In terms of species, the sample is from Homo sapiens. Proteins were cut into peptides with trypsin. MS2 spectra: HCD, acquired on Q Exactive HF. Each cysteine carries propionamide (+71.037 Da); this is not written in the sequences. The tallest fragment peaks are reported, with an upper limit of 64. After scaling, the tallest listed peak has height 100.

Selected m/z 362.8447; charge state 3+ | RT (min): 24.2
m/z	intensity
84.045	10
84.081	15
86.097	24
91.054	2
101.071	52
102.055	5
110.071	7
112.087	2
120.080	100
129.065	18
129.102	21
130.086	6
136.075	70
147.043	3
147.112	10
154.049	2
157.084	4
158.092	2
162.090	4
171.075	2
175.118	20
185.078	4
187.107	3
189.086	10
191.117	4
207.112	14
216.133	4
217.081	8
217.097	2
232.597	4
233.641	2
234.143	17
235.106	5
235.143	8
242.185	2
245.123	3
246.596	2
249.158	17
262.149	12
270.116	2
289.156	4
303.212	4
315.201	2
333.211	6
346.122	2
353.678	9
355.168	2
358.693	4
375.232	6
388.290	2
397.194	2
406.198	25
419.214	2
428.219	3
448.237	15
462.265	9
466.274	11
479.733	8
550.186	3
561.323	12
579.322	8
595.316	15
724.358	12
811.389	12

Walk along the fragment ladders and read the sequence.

With m/z 362.8447 and charge 3+, the precursor has a neutral mass of 1085.512 Da.

y series (read from the C-terminus; start 19.018, water plus a proton):
y1 175.118: +156.100 = R
y2 303.212: +128.094 = K
y3 466.274: +163.062 = Y
y4 595.316: +129.042 = E
y5 724.358: +129.042 = E
y6 811.389: +87.031 = S
Step from the final y ion to the whole peptide (MH+): 275.13 = tentatively F + Q, or K + M(+15.99), order unknown

So far the sequence reads (275.13 Da)SEEYKR, with masses in place of the unread parts.

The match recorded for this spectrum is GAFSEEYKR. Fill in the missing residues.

275.13: GAF, 275.127 by calculation
The peptide's calculated mass is 1085.514 Da.

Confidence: 99%
Fragment ions:
imm. E-H2O 84.045
imm. K-NH3 84.081
a2 101.071
imm. E 102.055
imm. R-NH3 112.087
imm. F 120.080
b2 129.065
imm. Y 136.075
y1-NH3 158.092
y1 175.118
internal-SE-CO 189.086
internal-FS-CO 207.112
internal-SE 217.081
internal-FS-H2O 217.097
y3²⁺ 233.641
internal-FS 235.106
y4-H2O²⁺ 289.156
y2 303.212
internal-SEE 346.122
y5-H2O²⁺ 353.678
y6-H2O²⁺ 397.194
y6²⁺ 406.198
y3 466.274
y7²⁺ 479.733
y4 595.316
y5 724.358
y6 811.389